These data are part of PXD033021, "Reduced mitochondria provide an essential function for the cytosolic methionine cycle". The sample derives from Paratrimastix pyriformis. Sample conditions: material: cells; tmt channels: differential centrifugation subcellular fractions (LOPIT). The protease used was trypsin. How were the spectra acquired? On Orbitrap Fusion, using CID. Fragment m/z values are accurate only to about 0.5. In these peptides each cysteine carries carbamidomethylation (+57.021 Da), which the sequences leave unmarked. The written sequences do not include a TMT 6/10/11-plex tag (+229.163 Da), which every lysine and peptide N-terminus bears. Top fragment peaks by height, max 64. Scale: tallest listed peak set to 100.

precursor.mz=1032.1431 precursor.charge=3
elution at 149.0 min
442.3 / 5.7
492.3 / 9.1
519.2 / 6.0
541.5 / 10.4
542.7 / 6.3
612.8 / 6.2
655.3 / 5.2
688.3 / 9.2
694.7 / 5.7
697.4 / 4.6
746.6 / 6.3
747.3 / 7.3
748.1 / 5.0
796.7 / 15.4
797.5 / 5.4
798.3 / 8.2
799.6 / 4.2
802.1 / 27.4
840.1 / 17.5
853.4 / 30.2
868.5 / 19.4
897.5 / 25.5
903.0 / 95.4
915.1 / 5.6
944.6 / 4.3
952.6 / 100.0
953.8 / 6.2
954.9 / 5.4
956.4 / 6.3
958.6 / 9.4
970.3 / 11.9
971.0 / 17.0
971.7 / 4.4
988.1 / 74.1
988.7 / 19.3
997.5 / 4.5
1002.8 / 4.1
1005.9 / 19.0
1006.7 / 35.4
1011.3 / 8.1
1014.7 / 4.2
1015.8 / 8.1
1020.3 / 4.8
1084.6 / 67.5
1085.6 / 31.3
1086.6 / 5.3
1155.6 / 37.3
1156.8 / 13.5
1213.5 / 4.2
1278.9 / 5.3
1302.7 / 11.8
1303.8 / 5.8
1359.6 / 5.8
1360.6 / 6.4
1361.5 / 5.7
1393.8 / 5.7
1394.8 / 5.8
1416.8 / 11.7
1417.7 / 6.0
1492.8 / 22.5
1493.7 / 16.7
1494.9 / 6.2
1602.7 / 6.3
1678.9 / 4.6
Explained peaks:
492.3,y4
655.3,y5
1084.6,y9
1155.6,y10
1302.7,y11
1359.6,y12
1416.8,y13
1602.7,y14
802.1,y14 2+
442.3,b2
541.5,b3
958.6,b7
1015.8,b8
1393.8,b11
1492.8,b12
1678.9,b13
840.1,b13 2+
1005.9,b17 2+
868.5,b14 2+ or y7-H2O
1085.6,y9 isotope
1156.8,y10 isotope
1303.8,y11 isotope
1417.7,y13 isotope
1493.7,b12 isotope
Putative peptide: LVVAN(deam)ACGCSMVWGGFAPTCAYTTDR (confidence 95%)
Chemical formula: C130[13C]4H205N34[15N]O41S4; Explained intensity: 39%; Species: Paratrimastix pyriformis; Residues the ladder does not order: L1-V2, A4-C7, C9-M11, P18-A21, T23-R26